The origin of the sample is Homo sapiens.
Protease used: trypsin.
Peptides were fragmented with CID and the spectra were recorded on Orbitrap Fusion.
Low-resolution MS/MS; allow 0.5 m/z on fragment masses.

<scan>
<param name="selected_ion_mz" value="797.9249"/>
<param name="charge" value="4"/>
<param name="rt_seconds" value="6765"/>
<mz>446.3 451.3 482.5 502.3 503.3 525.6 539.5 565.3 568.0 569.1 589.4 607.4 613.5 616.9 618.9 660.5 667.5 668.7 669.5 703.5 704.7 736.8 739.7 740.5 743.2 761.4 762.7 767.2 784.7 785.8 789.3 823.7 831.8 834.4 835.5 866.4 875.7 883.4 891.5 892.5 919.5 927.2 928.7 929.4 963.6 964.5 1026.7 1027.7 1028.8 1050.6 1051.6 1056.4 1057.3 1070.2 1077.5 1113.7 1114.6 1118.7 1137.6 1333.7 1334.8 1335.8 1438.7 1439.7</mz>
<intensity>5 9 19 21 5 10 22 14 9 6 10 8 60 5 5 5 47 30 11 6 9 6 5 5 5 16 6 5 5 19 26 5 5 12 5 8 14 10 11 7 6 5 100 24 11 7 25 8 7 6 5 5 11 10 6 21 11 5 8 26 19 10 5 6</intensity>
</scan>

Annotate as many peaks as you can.
451.3 = y1, 565.3 = y2, 866.4 = y4, 963.6 = y5, 482.5 = y5 2+, 1050.6 = y6, 1137.6 = y7, 1333.7 = y9, 667.5 = y9 2+, 883.4 = y10 2+, 589.4 = y10 3+, 1056.4 = y14 2+, 704.7 = y14 3+, 785.8 = y16 3+, 834.4 = b5, 891.5 = b6, 1077.5 = b7, 539.5 = b7 2+, 568.0 = b8 2+, 928.7 = b12 2+, 1026.7 = b14 2+, 1070.2 = b15 2+, 1113.7 = b16 2+, 919.5 = b12-H2O 2+, 835.5 = b5 M+1, 892.5 = b6 M+1, 964.5 = y5 M+1, 1334.8 = y9 M+1

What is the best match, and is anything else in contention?
(tmtpro)-SNQSLGWGDSSK(tmtpro)PVSSPDWNK(tmtpro) (confidence 99%)

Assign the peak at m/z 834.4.
Assignment for m/z 834.4: b5, i.e. the first 5 residues (SNQSL), charge 1+.